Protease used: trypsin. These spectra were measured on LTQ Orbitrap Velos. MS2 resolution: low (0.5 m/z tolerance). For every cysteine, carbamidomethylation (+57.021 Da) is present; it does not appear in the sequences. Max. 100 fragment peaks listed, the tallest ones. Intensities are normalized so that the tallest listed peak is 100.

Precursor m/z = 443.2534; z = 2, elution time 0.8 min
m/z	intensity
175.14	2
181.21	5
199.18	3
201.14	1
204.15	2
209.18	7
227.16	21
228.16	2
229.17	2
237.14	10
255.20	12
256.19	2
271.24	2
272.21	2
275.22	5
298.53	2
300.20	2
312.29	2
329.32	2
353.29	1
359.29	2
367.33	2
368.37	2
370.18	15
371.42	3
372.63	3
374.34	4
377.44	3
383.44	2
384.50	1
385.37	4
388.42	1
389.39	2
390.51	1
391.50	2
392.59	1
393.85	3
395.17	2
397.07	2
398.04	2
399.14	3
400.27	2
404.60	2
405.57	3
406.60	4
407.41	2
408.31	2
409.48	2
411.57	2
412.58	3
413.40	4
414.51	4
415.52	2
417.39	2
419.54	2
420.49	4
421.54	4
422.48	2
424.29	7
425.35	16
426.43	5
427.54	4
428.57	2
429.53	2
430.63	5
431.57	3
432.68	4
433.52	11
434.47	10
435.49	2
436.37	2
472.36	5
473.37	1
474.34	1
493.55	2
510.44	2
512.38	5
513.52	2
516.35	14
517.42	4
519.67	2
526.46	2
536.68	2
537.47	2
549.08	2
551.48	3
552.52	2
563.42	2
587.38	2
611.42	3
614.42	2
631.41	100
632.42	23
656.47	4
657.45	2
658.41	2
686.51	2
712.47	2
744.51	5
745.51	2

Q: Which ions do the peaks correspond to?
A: {"y2": 204.15, "a2": 227.16, "b2-18": 237.14, "b2": 255.20, "y3": 275.22, "b3": 370.18, "y4": 374.34, "b5": 512.38, "b5 isotope": 513.52, "y6": 516.35, "y6 isotope": 517.42, "b6": 611.42, "y7": 631.41, "y7 isotope": 632.42, "y8": 744.51, "y8 isotope": 745.51}

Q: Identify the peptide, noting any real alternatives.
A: [Acetyl]-VLDAAVAGK (0.85); or something unlisted (0.15)

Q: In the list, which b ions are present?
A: b2, b3, b5 and b6.

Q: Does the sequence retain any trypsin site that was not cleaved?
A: None.